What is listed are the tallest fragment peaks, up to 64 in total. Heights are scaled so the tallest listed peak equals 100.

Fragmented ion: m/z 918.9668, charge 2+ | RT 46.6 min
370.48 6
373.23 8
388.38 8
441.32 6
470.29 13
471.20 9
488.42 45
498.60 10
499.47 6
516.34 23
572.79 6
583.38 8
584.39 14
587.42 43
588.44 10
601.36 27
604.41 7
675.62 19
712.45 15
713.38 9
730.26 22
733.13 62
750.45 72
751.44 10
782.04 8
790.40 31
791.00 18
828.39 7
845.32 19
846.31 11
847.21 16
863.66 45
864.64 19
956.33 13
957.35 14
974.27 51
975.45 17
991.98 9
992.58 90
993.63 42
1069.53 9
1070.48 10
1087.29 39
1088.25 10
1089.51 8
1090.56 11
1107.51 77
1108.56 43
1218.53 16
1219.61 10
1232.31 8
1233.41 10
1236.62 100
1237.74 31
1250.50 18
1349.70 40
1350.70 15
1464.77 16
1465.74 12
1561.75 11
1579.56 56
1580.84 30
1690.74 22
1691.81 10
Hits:
#1 [+57.0215]-SIDDLEDELYAQKLK [60%]
#2 anything else [40%]
Measured neutral mass: 1835.919 Da
Annotation:
mz,ion
388.38,y3
516.34,y4
587.42,y5
750.45,y6
863.66,y7
992.58,y8
1107.51,y9
1236.62,y10
1349.70,y11
675.62,y11^2
1464.77,y12
733.13,y12^2
1579.56,y13
790.40,y13^2
847.21,y14^2
373.23,b3
488.42,b4
601.36,b5
730.26,b6
845.32,b7
974.27,b8
1087.29,b9
1250.50,b10
1690.74,b14
370.48,y3-18
1089.51,y9-18
1090.56,y9-17
1218.53,y10-18
1561.75,y13-18
470.29,b4-18
583.38,b5-18
712.45,b6-18
828.39,b7-17
956.33,b8-18
1069.53,b9-18
588.44,y5+i
751.44,y6+i
846.31,b7+i
864.64,y7+i
975.45,b8+i
993.63,y8+i
1088.25,b9+i
1108.56,y9+i
1219.61,y10-18+i
1237.74,y10+i
1350.70,y11+i
1465.74,y12+i
1691.81,b14+i

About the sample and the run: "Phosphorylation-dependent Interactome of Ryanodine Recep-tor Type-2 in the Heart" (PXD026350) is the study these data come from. Source organism: Mus musculus. The study maps proteins that bind the cardiac ryanodine receptor RyR2 in mouse ventricles and asks how phosphorylation at serine 2814 changes these interactions. Wild-type ventricular lysates were pulled down with anti-RyR2 antibody, IgG isotype control or beads only. Parallel anti-RyR2 pull-downs were done from wild-type, S2814A (non-phosphorylatable) and S2814D (phosphomimetic) knock-in mice. Sample conditions: material: heart ventricle lysate; treatment: no antibody (beads only). Proteolysis: trypsin. Acquisition details: instrument LTQ Orbitrap Discovery, fragmentation CID. The fragment scans are low resolution (about ±0.5 m/z).